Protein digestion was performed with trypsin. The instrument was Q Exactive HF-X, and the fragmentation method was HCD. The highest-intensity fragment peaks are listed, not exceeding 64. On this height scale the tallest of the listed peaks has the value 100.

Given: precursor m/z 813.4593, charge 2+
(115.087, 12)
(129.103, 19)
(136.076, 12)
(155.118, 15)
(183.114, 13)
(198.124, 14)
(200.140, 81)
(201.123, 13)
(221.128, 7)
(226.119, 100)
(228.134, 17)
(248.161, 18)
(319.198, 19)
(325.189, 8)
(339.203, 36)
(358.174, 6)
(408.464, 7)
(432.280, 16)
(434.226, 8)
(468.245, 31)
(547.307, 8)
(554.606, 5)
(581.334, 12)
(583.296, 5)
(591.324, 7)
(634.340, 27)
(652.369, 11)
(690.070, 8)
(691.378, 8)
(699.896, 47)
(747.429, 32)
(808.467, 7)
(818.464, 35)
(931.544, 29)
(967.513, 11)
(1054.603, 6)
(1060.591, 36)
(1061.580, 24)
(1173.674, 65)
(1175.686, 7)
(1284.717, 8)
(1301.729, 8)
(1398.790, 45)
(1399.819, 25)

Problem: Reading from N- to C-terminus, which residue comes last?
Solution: K, that is, lysine.

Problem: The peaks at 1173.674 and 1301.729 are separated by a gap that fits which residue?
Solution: Delta = 128.055; match: glutamine (Q) (residue mass 128.059).

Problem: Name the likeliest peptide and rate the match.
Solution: NLPQLELALSDLATK
Assignment confidence: 0.99

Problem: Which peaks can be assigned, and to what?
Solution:
m/z 129.103: y1-H2O+
m/z 183.114: LS-H2O internal
m/z 198.124: PQ-CO internal
m/z 200.140: a2+
m/z 201.123: LS internal
m/z 226.119: PQ internal
m/z 228.134: b2+
m/z 248.161: y2+
m/z 319.198: y3+
m/z 325.189: b3+
m/z 339.203: LPQ internal
m/z 432.280: y4+
m/z 468.245: PQLE internal
m/z 547.307: y5+
m/z 581.334: PQLEL internal
m/z 634.340: y6+
m/z 652.369: PQLELA internal
m/z 691.378: y13-NH3++
m/z 699.896: y13++
m/z 747.429: y7+
m/z 808.467: b7+
m/z 818.464: y8+
m/z 931.544: y9+
m/z 1060.591: y10+
m/z 1173.674: y11+
m/z 1284.717: y12-NH3+
m/z 1301.729: y12+
m/z 1398.790: y13+

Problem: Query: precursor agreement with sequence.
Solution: Theoretical m/z 813.4591; mass error +0.3 ppm.

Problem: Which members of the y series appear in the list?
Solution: y2, y3, y4, y5, y6, y7, y8, y9, y10, y11, y12 and y13.